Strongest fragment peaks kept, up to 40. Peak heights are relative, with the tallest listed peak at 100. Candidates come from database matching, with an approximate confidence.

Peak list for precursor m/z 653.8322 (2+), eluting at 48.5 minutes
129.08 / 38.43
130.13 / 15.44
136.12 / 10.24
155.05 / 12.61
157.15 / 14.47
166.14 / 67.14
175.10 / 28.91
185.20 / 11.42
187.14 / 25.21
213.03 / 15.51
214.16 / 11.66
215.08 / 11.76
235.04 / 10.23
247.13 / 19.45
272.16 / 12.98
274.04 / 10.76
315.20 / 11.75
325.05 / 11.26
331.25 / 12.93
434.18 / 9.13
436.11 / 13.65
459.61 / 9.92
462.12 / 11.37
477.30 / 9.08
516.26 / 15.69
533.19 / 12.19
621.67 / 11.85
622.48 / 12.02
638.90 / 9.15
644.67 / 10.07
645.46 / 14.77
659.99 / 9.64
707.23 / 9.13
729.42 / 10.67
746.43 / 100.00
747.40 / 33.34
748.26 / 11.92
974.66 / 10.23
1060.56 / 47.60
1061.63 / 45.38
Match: VM(ox)SGGLPAAAFGGR (confidence 90%)
Modified residues: oxidation on M2 | Theoretical neutral mass: 1305.6500 Da | Explained intensity: 41% | Bonds covered: 4 of 13 | Protein match: Glutamate-1-semialdehyde 2,1-aminomutase (hemL, A0QR33) | Residues: 284-297 | Organism: Mycolicibacterium smegmatis | Order taken from the database: V1-M2, S3-L6, P7-A10, F11-G13
Peaks accounted for: y1-H2O at 157.15, y1 at 175.10, y2-NH3 at 215.08, b2 at 247.13, y3-NH3 at 272.16, y4 at 436.11, a6 at 533.19, parent-H2O^2 at 644.67, b8 or y8-NH3 at 729.42, y8 at 746.43, y8+i at 747.40, y12 at 1060.56

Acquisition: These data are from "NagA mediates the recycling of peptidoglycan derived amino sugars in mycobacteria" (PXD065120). The sample was taken from Mycolicibacterium smegmatis. The sample was digested using trypsin. Measured on Orbitrap Fusion. Expect fragment mass errors of up to 0.5 m/z.